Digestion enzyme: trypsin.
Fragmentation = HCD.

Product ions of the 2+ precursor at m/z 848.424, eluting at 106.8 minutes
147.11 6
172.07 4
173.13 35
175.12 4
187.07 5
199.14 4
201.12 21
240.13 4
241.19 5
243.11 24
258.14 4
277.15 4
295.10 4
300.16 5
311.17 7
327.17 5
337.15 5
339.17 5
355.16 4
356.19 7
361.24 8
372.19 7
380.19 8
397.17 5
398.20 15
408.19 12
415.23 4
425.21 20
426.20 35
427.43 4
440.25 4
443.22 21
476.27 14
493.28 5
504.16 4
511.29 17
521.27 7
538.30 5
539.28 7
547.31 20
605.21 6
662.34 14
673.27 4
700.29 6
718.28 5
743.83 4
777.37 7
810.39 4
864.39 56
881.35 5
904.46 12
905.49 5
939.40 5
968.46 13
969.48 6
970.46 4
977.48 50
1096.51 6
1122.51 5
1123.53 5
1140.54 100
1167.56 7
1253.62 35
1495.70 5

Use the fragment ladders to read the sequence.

The precursor at m/z 848.424, charge 2+, has a neutral mass of 1694.833 Da.

Starting from water plus a proton (19.018), the y series reads from the C-terminus:
y1 147.11: +128.09 = K
y3 361.24: +214.13 = perhaps L/I + T (order unknown)
y4 476.27: +115.03 = D
y5 547.31: +71.04 = A
y6 662.34: +115.03 = D
y7 777.37: +115.03 = D
y8 864.39: +87.02 = S
y9 977.48: +113.09 = L/I
y10 1140.54: +163.06 = Y
y11 1253.62: +113.08 = L/I
Subtract the last y ion from the whole peptide (MH+): 442.22 = residues not identified by this step

b ladder (N-terminus first), start = proton (1.007):
b2 201.12: +200.11 = perhaps L/I + S, or T + V (order unknown)
b3 258.14: +57.02 = G
b4 372.19: +114.05 = N
b5 443.22: +71.03 = A

The steps fix <200.11>GNALYLSDDAD<214.13>K, where a mass stands for residues that they leave open. L is written for L/I.

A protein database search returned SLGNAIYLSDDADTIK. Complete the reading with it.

200.11 Da is SL, whose residues add up to 200.116.
214.13 Da is TI, whose residues add up to 214.132.
The whole peptide comes to 1694.836 Da, against 1694.833 measured.

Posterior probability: 0.99
What each peak is:
| m/z | ion |
|---|---|
| 147.11 | y(1) |
| 172.07 | internal GN |
| 173.13 | a(2) |
| 187.07 | internal DA |
| 201.12 | b(2) |
| 240.13 | b(3)-H2O |
| 243.11 | internal GNA |
| 258.14 | b(3) |
| 277.15 | internal IY |
| 355.16 | b(4)-NH3 |
| 356.19 | internal LGNA |
| 361.24 | y(3) |
| 372.19 | b(4) |
| 415.23 | a(5) |
| 425.21 | b(5)-H2O |
| 426.20 | b(5)-NH3 |
| 443.22 | b(5) |
| 476.27 | y(4) |
| 538.30 | b(6)-H2O |
| 539.28 | b(6)-NH3 |
| 547.31 | y(5) |
| 662.34 | y(6) |
| 777.37 | y(7) |
| 864.39 | y(8) |
| 977.48 | y(9) |
| 1123.53 | y(10)-NH3 |
| 1140.54 | y(10) |
| 1253.62 | y(11) |